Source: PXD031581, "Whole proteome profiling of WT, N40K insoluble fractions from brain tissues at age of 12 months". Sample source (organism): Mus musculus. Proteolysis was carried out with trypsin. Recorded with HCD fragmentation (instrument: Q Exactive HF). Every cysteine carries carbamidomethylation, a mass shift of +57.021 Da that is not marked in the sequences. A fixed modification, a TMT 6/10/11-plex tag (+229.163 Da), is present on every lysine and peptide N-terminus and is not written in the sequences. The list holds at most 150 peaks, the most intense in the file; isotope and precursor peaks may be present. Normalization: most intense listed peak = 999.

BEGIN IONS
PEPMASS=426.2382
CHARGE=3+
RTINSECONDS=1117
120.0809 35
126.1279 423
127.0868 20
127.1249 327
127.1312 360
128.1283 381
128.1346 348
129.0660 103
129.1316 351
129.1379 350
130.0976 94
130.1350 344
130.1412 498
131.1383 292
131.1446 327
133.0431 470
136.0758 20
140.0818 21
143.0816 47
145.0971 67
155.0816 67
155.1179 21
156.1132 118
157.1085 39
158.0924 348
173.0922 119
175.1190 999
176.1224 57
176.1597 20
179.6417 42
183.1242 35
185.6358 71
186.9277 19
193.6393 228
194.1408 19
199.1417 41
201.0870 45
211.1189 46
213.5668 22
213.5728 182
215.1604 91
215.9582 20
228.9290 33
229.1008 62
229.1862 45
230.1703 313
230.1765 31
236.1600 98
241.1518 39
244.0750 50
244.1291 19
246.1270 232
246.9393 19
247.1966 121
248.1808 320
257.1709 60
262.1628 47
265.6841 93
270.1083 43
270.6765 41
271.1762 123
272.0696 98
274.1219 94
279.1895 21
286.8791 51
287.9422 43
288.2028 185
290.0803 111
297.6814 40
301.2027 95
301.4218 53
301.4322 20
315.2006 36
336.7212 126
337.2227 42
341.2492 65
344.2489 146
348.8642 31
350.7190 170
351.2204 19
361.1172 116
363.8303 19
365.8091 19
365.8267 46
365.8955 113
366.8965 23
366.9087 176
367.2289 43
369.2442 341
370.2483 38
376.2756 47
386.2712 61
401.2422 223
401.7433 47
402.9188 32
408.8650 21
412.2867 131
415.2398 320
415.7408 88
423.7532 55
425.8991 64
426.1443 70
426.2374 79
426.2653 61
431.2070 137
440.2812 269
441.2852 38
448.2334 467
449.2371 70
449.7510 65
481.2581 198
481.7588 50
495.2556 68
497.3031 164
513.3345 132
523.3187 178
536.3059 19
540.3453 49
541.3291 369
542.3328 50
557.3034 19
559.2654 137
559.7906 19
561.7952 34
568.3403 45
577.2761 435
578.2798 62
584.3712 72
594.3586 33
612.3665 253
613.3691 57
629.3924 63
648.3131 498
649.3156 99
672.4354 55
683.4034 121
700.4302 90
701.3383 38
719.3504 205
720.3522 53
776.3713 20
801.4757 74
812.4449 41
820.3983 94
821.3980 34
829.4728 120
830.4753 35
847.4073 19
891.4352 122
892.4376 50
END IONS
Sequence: RATAAECLR (prob. 99%)
Monoisotopic mass: 1275.6920 Da
Mass error: +0.6 ppm
Protein match: SRSF protein kinase 1 (Srpk1, O70551)
Order taken from the database: none
Fragment annotation:
tag reporter	126.13
tag reporter	127.12
tag reporter	127.13
tag reporter	128.13
tag reporter	128.13
tag reporter	129.13
tag reporter	129.14
tag reporter	130.14
tag reporter	130.14
tag reporter	131.14
tag reporter	131.14
Imm-C(cam)	133.04
int(AA)	143.08
int(AT-CO)	145.10
int(AT-H2O)	155.08
y_1-H2O	157.11
y_1-NH3	158.09
int(AT)	173.09
y_1	175.12
y_1 M+1	176.12
b_1(2+)	193.64
b_1(2+) M+1	194.14
int(AE)	201.09
intact tag	230.17
int(ATA)	244.13
int(CL-CO)	246.13
b_3-H2O(2+)	270.68
y_2-NH3	271.18
int(EC-H2O)	272.07
int(CL)	274.12
y_2	288.20
int(EC)	290.08
b_4(2+)	315.20
b_5(2+)	350.72
b_5(2+) M+1	351.22
int(AEC)	361.12
b_1	386.27
b_6(2+)	415.24
b_6(2+) M+1	415.74
precursor(3+)	426.24
y_3-NH3	431.21
b_2-NH3	440.28
b_2-NH3 M+1	441.29
y_3	448.23
y_3 M+1	449.24
b_7(2+)	495.26
b_3-H2O	540.35
b_3-NH3	541.33
b_3-NH3 M+1	542.33
y_4-H2O	559.27
y_4	577.28
y_4 M+1	578.28
b_4-NH3	612.37
b_4-NH3 M+1	613.37
b_4	629.39
y_5	648.31
y_5 M+1	649.32
a_5	672.44
b_5-NH3	683.40
b_5	700.43
y_6-H2O	701.34
y_6	719.35
y_6 M+1	720.35
a_6	801.48
b_6-NH3	812.44
y_7	820.40
y_7 M+1	821.40
b_6	829.47
b_6 M+1	830.48
y_8	891.44
y_8 M+1	892.44